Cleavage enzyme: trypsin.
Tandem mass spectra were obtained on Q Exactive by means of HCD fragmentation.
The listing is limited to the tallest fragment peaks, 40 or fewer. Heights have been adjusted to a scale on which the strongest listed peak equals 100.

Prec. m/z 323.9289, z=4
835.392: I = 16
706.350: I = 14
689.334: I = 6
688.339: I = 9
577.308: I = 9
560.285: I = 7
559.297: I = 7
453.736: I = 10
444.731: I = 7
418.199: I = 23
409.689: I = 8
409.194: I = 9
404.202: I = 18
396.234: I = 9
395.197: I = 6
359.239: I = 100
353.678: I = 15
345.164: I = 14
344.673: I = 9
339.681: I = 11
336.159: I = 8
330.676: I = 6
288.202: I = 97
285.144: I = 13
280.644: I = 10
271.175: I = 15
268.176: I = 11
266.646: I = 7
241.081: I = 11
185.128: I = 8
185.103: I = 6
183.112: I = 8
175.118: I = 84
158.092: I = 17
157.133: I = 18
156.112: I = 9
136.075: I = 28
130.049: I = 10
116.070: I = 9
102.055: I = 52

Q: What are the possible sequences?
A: KRYEEEVALR [99%]

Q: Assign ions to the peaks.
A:
- y3, 359.24
- y2, 288.20
- y1, 175.12
- imm. E, 102.06
- imm. Y, 136.08
- b6²⁺, 418.20
- int(AL-CO), 157.13
- y1-NH3, 158.09
- b6, 835.39
- b5²⁺, 353.68
- y2-NH3, 271.18
- b5, 706.35
- b5-NH3²⁺, 345.16
- b2-NH3, 268.18
- b4-NH3²⁺, 280.64
- b5-H2O²⁺, 344.67
- b4, 577.31
- b5-H2O, 688.34
- b6-H2O²⁺, 409.19
- b6-NH3²⁺, 409.69
- int(AL), 185.13
- b4-H2O, 559.30
- b4-NH3, 560.29

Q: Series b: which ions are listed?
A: b4, b5 and b6.

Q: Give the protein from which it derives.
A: Keratin, type II cuticular 87 (Krt87, Q6IMF0), residues 197 to 206; it is shared, with other genes numbering 1.

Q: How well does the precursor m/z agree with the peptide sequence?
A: The error is -1.5 ppm, given a calculated m/z of 323.9294.

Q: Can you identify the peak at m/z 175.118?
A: m/z 175.118 is y1: the last residue (R), charge 1+.